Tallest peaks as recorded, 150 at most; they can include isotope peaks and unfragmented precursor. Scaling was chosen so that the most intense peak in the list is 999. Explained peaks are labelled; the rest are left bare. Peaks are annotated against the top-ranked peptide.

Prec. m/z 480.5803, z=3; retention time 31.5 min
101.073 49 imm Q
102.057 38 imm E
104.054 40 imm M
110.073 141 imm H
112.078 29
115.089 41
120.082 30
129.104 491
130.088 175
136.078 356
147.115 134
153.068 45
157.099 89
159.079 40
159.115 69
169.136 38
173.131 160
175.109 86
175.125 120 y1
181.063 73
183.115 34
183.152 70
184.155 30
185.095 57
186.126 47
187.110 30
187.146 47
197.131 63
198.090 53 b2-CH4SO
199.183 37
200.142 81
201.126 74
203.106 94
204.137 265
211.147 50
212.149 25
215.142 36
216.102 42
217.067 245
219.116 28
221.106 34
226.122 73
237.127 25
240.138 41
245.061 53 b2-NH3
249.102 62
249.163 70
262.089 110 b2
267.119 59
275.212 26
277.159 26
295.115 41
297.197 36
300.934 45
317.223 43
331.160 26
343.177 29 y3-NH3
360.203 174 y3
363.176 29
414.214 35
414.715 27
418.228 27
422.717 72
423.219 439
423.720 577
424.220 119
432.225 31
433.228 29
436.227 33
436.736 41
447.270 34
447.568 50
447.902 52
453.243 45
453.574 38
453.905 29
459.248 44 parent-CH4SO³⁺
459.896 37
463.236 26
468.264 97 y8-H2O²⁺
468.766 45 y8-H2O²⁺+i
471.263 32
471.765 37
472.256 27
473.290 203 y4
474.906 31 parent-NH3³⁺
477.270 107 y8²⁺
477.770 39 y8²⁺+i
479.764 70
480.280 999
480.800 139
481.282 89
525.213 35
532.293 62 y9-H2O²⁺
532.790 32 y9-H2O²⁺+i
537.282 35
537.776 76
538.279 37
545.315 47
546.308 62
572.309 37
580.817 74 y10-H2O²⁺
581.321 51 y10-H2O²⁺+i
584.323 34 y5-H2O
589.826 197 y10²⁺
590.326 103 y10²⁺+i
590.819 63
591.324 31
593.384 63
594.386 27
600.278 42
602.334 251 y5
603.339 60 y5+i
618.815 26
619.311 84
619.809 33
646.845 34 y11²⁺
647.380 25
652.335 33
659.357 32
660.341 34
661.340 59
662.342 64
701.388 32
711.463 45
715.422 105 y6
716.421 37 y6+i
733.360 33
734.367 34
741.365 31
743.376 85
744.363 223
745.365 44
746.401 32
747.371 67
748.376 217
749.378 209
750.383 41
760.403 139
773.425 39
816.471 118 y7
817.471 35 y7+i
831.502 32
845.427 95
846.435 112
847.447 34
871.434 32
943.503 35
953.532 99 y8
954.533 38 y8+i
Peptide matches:
* M(ox)NPQHTIEIGQR (firm)
Modified residues: oxidation on M1 | Precursor mass error: +14.1 ppm | Bond coverage: 9 of 11 | Species: Carnobacterium maltaromaticum | Precursor neutral mass: 1438.719 Da | Stretches of unproven order: P3-Q4, G10-Q11
Likely also present: LPSDIQER [z=2] - 211.15 -> b2 | 432.23 -> y3 | 545.32 -> y4 | 660.34 -> y5 | 747.37 -> y6

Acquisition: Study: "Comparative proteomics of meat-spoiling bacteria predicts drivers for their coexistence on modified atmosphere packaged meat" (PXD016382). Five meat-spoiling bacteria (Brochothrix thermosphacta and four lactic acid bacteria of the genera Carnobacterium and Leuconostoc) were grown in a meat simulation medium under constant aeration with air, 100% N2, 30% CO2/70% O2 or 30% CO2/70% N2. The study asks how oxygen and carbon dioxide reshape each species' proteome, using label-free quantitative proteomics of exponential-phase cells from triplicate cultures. Cleavage enzyme: trypsin. Mass spectrometer Q Exactive HF-X, fragmentation HCD.